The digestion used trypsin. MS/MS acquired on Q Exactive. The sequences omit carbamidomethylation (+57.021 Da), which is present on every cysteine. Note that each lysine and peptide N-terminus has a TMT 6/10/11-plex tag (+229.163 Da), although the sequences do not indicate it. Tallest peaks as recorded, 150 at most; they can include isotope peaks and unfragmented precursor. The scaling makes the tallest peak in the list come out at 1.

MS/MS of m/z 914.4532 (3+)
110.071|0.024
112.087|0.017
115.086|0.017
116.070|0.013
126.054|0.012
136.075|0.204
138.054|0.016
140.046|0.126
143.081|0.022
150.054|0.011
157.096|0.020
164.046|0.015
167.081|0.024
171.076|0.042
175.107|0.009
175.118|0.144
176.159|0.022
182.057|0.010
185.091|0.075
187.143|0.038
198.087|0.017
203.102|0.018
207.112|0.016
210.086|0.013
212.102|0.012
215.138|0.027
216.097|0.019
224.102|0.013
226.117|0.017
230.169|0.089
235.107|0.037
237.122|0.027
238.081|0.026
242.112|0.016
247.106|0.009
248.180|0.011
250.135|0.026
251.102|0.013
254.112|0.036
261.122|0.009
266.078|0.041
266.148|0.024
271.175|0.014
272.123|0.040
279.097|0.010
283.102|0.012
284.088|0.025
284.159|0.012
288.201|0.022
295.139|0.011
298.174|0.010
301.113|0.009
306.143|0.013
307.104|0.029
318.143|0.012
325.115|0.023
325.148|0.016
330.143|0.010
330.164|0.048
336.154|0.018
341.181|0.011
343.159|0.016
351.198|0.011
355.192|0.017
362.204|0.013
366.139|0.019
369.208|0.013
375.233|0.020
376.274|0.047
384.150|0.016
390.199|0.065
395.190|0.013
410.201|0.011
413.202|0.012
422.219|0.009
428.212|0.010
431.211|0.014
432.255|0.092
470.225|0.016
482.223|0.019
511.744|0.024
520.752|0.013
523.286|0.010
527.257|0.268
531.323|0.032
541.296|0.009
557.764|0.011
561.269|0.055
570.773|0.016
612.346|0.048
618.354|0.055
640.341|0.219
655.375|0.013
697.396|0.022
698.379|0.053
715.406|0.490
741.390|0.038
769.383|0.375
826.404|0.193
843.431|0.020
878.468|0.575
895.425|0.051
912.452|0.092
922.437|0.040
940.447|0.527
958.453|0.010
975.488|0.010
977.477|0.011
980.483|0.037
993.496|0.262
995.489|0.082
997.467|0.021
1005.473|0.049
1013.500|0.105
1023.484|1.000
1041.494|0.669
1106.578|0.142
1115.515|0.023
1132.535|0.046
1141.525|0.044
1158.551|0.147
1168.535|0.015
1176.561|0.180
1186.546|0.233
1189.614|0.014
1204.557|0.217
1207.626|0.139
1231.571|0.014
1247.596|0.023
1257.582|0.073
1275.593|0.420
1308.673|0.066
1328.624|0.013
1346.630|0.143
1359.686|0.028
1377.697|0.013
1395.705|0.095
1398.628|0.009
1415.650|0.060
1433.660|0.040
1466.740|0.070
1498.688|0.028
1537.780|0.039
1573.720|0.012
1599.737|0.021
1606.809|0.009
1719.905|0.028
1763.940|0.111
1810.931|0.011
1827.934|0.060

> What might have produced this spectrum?
CHLEGNTYAASTTLDYPSVGSLR [0.99]

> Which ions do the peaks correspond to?
110.07 imm(H), 112.09 imm(R-NH3), 115.09 int AA-CO, 136.08 imm(Y), 143.08 int AA, 157.10 int VG, 167.08 int PS-H2O, 175.11 int TT-CO, 175.12 y1, 185.09 int PS, 187.14 int TL-CO, 198.09 int NT-H2O, 203.10 int TT, 207.11 int YA-CO, 215.14 int TL, 216.10 int NT, 230.17 cleaved tag, 235.11 int YA, 251.10 int DY-CO, 261.12 int YP, 266.15 int PSV-H2O, 271.18 y2-NH3, 279.10 int DY, 283.10 int EGN-H2O, 284.16 int PSV, 288.20 y2, 301.11 int EGN, 306.14 int YAA, 318.14 int TYA-H2O, 330.16 int TLD, 336.15 int TYA, 341.18 int PSVG, 362.20 a1, 375.23 y3, 390.20 b1, 428.21 int PSVGS, 431.21 int TTLD, 432.26 y4, 527.26 b2, 531.32 y5, 541.30 int PSVGSL, 612.35 a3, 618.35 y6, 640.34 b3, 697.40 y7-H2O, 698.38 y7-NH3, 715.41 y7, 741.39 a4, 769.38 b4, 826.40 b5, 878.47 y8, 912.45 a6, 922.44 b6-H2O, 940.45 b6, 975.49 y9-H2O, 993.50 y9, 1013.50 a7, 1023.48 b7-H2O, 1041.49 b7, 1106.58 y10, 1176.56 y22 2+, 1186.55 b8-H2O, 1189.61 y11-H2O, 1204.56 b8, 1207.63 y11, 1247.60 a9, 1257.58 b9-H2O, 1275.59 b9, 1308.67 y12, 1328.62 b10-H2O, 1346.63 b10, 1377.70 y13-H2O, 1395.71 y13, 1415.65 b11-H2O, 1433.66 b11, 1466.74 y14, 1537.78 y15

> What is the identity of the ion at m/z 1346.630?
m/z 1346.630 is identified as b10, representing the first 10 residues (CHLEGNTYAA), charge 1+.

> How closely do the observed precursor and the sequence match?
The mass error is +1.8 ppm, as the calculated m/z is 914.4516.